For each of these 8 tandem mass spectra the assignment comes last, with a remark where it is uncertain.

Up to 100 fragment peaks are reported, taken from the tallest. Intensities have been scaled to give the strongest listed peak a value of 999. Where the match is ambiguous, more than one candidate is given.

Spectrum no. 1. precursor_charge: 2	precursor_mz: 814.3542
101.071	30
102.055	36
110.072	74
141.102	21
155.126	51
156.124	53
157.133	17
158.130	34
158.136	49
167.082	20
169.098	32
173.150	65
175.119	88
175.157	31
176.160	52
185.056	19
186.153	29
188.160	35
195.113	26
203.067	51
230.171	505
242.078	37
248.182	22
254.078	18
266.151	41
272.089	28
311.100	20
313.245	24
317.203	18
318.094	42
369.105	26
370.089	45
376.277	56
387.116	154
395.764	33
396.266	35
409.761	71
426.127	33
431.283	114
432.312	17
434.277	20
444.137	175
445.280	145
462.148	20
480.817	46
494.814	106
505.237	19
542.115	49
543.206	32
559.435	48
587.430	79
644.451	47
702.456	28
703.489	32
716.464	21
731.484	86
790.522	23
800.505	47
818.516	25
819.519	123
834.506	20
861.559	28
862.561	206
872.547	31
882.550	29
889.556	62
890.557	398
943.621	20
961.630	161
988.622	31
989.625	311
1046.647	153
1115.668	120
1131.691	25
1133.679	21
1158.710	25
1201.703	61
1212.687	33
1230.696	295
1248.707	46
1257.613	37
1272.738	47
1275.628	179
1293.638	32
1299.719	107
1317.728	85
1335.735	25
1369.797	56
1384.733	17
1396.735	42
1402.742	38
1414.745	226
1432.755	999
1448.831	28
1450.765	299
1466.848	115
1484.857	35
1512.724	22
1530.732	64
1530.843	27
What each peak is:
587.43 → b1
644.45 → b2
731.48 → b3
818.52 → b4
889.56 → b5
445.28 → b5++
988.62 → b6
494.81 → b6++
203.07 → y2-H3PO4
318.09 → y3-H3PO4
542.12 → y5-H3PO4
800.51 → b4-H2O
559.44 → a1
703.49 → a3
790.52 → a4
861.56 → a5
230.17 → cleaved tag
Putative peptide: (tmt)-K(tmt)GSSAVGS(ph)DS(ph)D 90%
PTMs: a TMT 6/10/11-plex tag on the N-terminus, a TMT 6/10/11-plex tag on K1, phosphorylation on S8 and phosphorylation on S10 | Taxon: Homo sapiens

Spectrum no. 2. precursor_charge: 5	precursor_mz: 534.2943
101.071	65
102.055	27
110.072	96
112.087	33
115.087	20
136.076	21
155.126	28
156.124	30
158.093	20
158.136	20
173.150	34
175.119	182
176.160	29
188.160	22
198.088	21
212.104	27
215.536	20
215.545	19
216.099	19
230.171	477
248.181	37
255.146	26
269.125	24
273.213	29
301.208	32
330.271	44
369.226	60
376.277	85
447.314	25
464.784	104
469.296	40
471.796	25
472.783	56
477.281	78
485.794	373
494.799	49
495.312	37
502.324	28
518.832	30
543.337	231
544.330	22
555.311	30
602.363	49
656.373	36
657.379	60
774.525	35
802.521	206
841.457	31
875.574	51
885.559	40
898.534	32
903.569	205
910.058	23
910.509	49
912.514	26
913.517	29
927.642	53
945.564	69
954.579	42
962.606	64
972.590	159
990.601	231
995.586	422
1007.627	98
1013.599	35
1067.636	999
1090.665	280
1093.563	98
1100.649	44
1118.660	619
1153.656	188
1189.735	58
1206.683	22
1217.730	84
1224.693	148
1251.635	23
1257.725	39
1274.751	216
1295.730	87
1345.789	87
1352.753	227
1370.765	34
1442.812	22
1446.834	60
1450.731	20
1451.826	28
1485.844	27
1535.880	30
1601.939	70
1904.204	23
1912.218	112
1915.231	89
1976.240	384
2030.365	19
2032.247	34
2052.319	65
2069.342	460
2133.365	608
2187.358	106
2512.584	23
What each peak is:
175.12 → y1
1093.56 → y7
1251.64 → y9
1450.73 → y12
301.21 → b1
802.52 → b4
903.57 → b5
990.60 → b6
1118.66 → b7
1217.73 → b8
1274.75 → b9
1345.79 → b10
158.09 → y1-NH3
255.15 → y2-NH3
898.53 → y6-H3PO4
995.59 → y7-H3PO4
1153.66 → y9-H3PO4
1224.69 → y10-H3PO4
1295.73 → y11-H3PO4
1352.75 → y12-H3PO4
1451.83 → y13-H3PO4
885.56 → b5-H2O
972.59 → b6-H2O
1100.65 → b7-H2O
1257.73 → b9-NH3
1485.84 → b12-H2O
273.21 → a1
774.53 → a4
875.57 → a5
962.61 → a6
1090.67 → a7
1189.74 → a8
101.07 → imm. Q
102.06 → imm. E
112.09 → imm. R-NH3
230.17 → cleaved tag
Putative peptide: (tmt)-ASGK(tmt)TSQVGAASAPAK(tmt)ES(ph)PR 99%
PTMs: a TMT 6/10/11-plex tag on the N-terminus, a TMT 6/10/11-plex tag on K4, a TMT 6/10/11-plex tag on K16 and phosphorylation on S18 | Taxon: Homo sapiens

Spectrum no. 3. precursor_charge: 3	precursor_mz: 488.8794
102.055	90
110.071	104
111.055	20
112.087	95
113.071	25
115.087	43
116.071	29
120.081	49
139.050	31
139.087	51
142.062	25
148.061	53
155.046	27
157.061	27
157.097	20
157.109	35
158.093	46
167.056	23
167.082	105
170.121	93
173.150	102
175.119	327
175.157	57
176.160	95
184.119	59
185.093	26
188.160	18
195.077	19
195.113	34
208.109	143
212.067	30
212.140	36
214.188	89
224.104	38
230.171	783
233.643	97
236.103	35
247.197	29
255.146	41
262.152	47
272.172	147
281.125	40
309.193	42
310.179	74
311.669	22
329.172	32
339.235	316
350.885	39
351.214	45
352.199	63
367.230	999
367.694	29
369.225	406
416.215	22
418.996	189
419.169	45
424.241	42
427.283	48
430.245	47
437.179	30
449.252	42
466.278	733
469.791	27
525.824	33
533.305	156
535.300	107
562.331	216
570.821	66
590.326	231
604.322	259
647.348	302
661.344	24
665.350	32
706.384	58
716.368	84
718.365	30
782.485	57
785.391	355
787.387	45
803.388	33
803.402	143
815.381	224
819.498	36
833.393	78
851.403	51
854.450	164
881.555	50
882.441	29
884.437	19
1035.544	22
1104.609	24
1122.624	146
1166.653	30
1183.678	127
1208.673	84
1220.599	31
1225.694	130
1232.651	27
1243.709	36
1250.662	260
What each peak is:
175.12 → y1
272.17 → y2
369.23 → y3
466.28 → y4
233.64 → y4++
367.23 → b1
184.12 → b1++
157.11 → y1-H2O
158.09 → y1-NH3
255.15 → y2-NH3
351.21 → y3-H2O
352.20 → y3-NH3
449.25 → y4-NH3
535.30 → y5-H3PO4
311.67 → y6-H3PO4++
533.31 → b3-H3PO4
590.33 → b4-H3PO4
647.35 → b5-H3PO4
367.69 → b6-H3PO4++
339.24 → a1
195.11 → internal PP
110.07 → imm. H
112.09 → imm. R-NH3
230.17 → cleaved tag
Putative peptide: (tmt)-HPS(ph)GGSS(ph)PPPR 55%; (tmt)-HPSGGS(ph)S(ph)PPPR 45%
Localization is not certain.
Taxon: Homo sapiens

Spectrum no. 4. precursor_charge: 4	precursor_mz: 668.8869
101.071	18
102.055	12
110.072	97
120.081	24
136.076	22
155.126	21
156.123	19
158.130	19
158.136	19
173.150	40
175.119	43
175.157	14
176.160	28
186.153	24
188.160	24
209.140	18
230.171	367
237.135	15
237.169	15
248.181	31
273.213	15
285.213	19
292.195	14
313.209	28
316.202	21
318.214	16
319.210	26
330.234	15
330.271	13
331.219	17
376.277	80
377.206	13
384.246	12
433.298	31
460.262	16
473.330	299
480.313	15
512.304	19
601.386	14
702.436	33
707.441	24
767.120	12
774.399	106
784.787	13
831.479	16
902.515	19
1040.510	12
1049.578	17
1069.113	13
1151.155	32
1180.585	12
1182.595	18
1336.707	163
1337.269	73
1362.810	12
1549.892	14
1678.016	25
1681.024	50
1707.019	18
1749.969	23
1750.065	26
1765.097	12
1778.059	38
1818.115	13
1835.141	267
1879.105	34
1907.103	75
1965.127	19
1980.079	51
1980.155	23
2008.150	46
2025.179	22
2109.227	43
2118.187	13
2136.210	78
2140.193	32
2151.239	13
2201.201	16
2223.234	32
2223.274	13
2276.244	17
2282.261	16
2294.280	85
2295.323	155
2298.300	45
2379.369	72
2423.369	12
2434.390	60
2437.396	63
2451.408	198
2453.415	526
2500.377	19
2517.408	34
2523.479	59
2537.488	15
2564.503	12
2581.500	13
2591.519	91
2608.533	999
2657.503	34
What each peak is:
376.28 → y1
473.33 → y2
237.17 → y2++
601.39 → y3
702.44 → y4
831.48 → y5
902.52 → y6
1049.58 → y7
1835.14 → y10
377.21 → b1
1818.12 → y10-NH3
384.25 → b2-CH4SO
512.30 → b3-CH4SO
774.40 → b5-CH4SO
1707.02 → b9-CH4SO
1778.06 → b10-CH4SO
1907.10 → b11-CH4SO
2008.15 → b12-CH4SO
2136.21 → b13-CH4SO
101.07 → imm. Q
102.06 → imm. E
120.08 → imm. F
230.17 → cleaved tag
Putative peptide: (tmt)-M(ox)AQFDAK(tmt)K(tmt)FAETQPK(tmt) 90%
PTMs: a TMT 6/10/11-plex tag on the N-terminus, oxidation on M1, a TMT 6/10/11-plex tag on K7, a TMT 6/10/11-plex tag on K8 and a TMT 6/10/11-plex tag on K15 | Taxon: Homo sapiens

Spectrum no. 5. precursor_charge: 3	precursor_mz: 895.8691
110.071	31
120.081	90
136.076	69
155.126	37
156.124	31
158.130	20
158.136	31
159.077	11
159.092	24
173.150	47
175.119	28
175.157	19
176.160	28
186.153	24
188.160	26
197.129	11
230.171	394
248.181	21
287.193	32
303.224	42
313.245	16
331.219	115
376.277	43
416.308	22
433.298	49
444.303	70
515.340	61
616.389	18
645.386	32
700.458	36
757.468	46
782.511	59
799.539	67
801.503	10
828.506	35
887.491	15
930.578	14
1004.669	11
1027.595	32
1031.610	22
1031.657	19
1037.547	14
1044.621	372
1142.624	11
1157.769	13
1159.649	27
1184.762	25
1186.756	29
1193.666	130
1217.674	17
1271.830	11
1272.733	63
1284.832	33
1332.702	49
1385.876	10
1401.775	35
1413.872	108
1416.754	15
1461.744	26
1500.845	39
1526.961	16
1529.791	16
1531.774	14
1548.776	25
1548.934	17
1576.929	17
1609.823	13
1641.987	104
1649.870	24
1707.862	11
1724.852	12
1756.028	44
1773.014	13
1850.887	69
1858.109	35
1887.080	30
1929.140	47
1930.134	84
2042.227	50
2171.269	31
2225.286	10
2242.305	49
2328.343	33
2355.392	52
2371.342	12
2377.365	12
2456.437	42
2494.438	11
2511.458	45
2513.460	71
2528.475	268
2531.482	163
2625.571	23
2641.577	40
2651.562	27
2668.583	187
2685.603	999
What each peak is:
376.28 → y1
433.30 → y2
799.54 → y5
930.58 → y6
1044.62 → y7
1159.65 → y8
1272.73 → y9
1401.78 → y10
1500.85 → y11
1858.11 → y12
1929.14 → y13
2042.23 → y14
2171.27 → y15
2242.31 → y16
2355.39 → y17
331.22 → b1
444.30 → b2
515.34 → b3
757.47 → b5
828.51 → b6
1284.83 → b8
1413.87 → b9
1526.96 → b10
1641.99 → b11
1756.03 → b12
1887.08 → b13
782.51 → y5-NH3
1027.60 → y7-NH3
1142.62 → y8-NH3
2225.29 → y16-NH3
303.22 → a1
416.31 → a2
1385.88 → a9
2685.60 → p
230.17 → cleaved tag
1930.13 → y13 13C
Putative peptide: (tmt)-TLAEIAK(tmt)VELDNMPLRGK(tmt) 99%
PTMs: a TMT 6/10/11-plex tag on the N-terminus, a TMT 6/10/11-plex tag on K7 and a TMT 6/10/11-plex tag on K18 | Taxon: Homo sapiens

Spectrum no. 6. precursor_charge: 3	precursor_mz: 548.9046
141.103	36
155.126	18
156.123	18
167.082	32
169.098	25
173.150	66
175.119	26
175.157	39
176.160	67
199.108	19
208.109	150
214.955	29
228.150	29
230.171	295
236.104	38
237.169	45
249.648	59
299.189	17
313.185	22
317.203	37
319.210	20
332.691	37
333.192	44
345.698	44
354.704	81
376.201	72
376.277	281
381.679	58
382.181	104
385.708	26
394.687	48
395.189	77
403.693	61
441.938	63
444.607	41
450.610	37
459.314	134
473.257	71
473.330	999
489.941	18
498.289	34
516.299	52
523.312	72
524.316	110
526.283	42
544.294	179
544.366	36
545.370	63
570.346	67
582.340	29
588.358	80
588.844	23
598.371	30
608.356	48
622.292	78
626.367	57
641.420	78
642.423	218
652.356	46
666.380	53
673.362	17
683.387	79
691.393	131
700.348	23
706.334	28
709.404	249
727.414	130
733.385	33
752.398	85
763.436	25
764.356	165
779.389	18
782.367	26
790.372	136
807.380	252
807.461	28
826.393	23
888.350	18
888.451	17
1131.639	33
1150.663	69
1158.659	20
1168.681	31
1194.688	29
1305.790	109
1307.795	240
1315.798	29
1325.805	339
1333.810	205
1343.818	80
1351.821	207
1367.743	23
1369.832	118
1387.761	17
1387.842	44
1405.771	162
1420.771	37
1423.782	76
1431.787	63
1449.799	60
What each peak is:
376.28 → y1
523.31 → y2
652.36 → y3
317.20 → b1
459.31 → y2-CH4SO
588.36 → y3-CH4SO
473.26 → b3-H3PO4
544.29 → b4-H3PO4
230.17 → cleaved tag
Putative peptide: (tmt)-SSS(ph)ASS(ph)PEM(ox)K(tmt) 35%; (tmt)-SS(ph)SASS(ph)PEM(ox)K(tmt) 25%; (tmt)-SSSAS(ph)S(ph)PEM(ox)K(tmt) 10%; (tmt)-SSS(ph)AS(ph)SPEM(ox)K(tmt) 5%; something else 25%
Localization is not certain.

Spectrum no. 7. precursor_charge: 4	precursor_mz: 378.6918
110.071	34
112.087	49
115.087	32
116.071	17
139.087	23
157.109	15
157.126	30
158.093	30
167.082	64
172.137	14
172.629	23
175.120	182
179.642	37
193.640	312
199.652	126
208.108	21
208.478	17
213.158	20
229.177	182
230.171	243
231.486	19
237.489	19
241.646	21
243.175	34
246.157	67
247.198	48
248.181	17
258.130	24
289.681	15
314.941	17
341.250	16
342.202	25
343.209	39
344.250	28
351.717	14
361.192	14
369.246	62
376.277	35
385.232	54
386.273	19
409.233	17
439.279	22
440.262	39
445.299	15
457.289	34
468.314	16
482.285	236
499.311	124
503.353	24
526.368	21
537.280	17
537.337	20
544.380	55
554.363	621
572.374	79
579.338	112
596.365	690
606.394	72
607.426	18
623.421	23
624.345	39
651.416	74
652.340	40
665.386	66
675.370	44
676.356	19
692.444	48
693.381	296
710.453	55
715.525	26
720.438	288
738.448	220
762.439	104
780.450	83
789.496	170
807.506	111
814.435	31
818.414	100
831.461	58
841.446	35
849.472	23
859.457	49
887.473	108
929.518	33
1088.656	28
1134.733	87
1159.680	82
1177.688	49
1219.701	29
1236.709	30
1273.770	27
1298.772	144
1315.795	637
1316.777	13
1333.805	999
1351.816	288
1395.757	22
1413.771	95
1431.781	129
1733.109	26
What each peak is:
175.12 → y1
246.16 → y2
499.31 → y4
596.37 → y5
386.27 → b1
193.64 → b1++
243.18 → b2++
652.34 → b3
157.11 → y1-H2O
158.09 → y1-NH3
385.23 → y3-NH3
482.29 → y4-NH3
241.65 → y4-NH3++
579.34 → y5-NH3
665.39 → y6-H3PO4
762.44 → y7-H3PO4
468.31 → b2-NH3
554.36 → b3-H3PO4
651.42 → b4-H3PO4
818.41 → b5-H3PO4
624.35 → a3
112.09 → imm. R-NH3
230.17 → cleaved tag
Putative peptide: (tmt)-RVS(ph)PS(ph)PPRAR 99%
PTMs: a TMT 6/10/11-plex tag on the N-terminus, phosphorylation on S3 and phosphorylation on S5 | Taxon: Homo sapiens

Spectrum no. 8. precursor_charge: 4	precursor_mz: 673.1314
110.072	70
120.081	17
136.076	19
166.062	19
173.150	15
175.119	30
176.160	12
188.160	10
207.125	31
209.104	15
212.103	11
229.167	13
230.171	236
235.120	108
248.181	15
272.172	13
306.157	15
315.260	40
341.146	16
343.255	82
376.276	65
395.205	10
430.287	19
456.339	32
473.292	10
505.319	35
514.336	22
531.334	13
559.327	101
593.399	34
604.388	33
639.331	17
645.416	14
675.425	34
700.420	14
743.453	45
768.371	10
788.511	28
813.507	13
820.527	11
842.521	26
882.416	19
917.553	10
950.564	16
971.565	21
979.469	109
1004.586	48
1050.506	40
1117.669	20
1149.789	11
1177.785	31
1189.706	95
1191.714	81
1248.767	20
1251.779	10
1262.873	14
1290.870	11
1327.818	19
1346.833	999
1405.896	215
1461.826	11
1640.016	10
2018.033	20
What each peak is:
175.12 → y1
395.21 → y3
639.33 → y5
768.37 → y6
882.42 → y7
979.47 → y8
1050.51 → y9
343.26 → b1
456.34 → b2
593.40 → b3
820.53 → b5
1177.79 → b6
1290.87 → b7
1405.90 → b8
1640.02 → b10
315.26 → a1
1149.79 → a6
1262.87 → a7
306.16 → internal PHA
341.15 → internal PNE
700.42 → internal NK(tmt)ID
110.07 → imm. H
136.08 → imm. Y
230.17 → cleaved tag
Putative peptide: (tmt)-LIHLNK(tmt)IDPHAPNEMLYGR 99%
PTMs: a TMT 6/10/11-plex tag on the N-terminus and a TMT 6/10/11-plex tag on K6 | Taxon: Homo sapiens

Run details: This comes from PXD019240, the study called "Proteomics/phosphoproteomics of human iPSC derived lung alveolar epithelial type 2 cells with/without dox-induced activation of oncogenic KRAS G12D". Biological source: Homo sapiens. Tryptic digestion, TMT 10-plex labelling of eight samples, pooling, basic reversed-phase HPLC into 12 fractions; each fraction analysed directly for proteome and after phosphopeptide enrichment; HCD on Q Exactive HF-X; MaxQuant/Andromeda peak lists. Digestion of the proteins employed trypsin. MS/MS acquired on Q Exactive HF-X. Charge deconvolution was applied to those fragments whose charge was readable.